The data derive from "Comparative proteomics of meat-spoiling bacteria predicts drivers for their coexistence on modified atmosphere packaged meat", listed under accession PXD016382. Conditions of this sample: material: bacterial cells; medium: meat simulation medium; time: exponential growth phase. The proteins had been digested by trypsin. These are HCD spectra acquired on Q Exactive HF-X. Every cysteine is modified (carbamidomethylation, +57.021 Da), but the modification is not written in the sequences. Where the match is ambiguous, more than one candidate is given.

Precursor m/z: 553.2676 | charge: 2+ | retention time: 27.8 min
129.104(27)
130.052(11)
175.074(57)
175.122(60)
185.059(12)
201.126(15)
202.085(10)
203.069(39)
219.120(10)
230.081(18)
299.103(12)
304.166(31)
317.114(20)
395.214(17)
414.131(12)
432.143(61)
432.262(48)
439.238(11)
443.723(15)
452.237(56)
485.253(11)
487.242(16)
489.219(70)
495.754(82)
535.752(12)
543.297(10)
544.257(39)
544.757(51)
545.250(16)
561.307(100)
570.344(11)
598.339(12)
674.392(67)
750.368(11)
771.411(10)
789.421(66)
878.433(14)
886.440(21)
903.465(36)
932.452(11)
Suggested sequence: DSNDIEKER, 0.99
Elemental formula: C43H72N14O20; Calculated monoisotopic mass: 1104.5047 Da; Bond coverage: 8 of 8; Measured neutral mass: 1104.521 Da; Cleavage: one end was not made by the enzyme
Labelled peaks:
y1: 175.122
y2: 304.166
y3: 432.262
y4: 561.307
y5: 674.392
y6: 789.421
y6^2: 395.214
y7: 903.465
y7^2: 452.237
y8^2: 495.754
b2: 203.069
b3: 317.114
b4: 432.143
y4-18: 543.297
y6-18: 771.411
y7-17: 886.440
y7-17^2: 443.723
y8-17^2: 487.242
b2-18: 185.059
b3-18: 299.103
b4-18: 414.131
a2: 175.074
precursor-18^2: 544.257
precursor-17^2: 544.757
SN internal: 202.085
ND internal: 230.081